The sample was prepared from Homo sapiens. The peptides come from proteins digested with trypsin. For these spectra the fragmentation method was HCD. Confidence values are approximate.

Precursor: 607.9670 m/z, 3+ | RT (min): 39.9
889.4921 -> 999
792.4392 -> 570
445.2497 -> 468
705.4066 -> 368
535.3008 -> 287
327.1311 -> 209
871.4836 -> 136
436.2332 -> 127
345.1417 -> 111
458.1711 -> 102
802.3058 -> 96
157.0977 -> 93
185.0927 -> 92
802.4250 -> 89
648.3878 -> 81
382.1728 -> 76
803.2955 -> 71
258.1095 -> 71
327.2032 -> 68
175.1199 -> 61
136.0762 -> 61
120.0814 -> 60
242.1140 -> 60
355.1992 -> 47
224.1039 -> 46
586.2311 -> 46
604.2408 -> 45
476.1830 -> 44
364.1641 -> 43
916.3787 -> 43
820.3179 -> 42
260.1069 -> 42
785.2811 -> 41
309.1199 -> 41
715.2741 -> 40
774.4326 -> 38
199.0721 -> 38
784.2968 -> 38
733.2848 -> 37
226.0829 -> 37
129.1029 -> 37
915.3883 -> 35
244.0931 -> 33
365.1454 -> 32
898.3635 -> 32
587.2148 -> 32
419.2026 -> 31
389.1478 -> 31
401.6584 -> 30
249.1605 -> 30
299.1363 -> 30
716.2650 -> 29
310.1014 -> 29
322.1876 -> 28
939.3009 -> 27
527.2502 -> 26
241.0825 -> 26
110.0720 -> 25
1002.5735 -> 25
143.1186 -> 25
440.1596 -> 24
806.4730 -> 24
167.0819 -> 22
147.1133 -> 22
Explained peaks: y1 +R (175.1199), y2 +F (322.1876), y3 +N (436.2332), y4 +V (535.3008), y5 +I (648.3878), y6 +G (705.4066), y7 +S (792.4392), y8 +P (889.4921), y8²⁺ (445.2497), y9 +L (1002.5735), b2 +EN (244.0931), b3 +T (345.1417), b4 +M (476.1830), b5 +Q (604.2408), b6 +E (733.2848), b7 +S (820.3179), y3-NH3 (419.2026), y7-H2O (774.4326), y8-H2O (871.4836), b2-H2O (226.0829), b3-H2O (327.1311), b4-H2O (458.1711), b5-H2O (586.2311), b5-NH3 (587.2148), b6-H2O (715.2741), b6-NH3 (716.2650), b7-H2O (802.3058), b7-NH3 (803.2955), b8-H2O (915.3883), b8-NH3 (916.3787), int(PS-CO) (157.0977), int(PS-H2O) (167.0819), int(PS) (185.0927), int(PSG-H2O) (224.1039), int(PSG) (242.1140), int(QE) (258.1095), int(MQ) (260.1069), int(IVN) (327.2032), int(LPSG) (355.1992), int(MQE) (389.1478), immonium F (120.0814)
ID: ENTMQESLPSGIVNFR (near certain)
Molecular formula: C77H124N22O27S | Calculated mass: 1820.8727 Da | Matched intensity: 85% | Cleavages seen: 14 of 15 | Protein match: Telomere-associated protein RIF1 (RIF1, Q5UIP0) | Residues: 1820-1835 | Neutral mass: 1820.879 Da | Order not fixed by the main ion series: E1-N2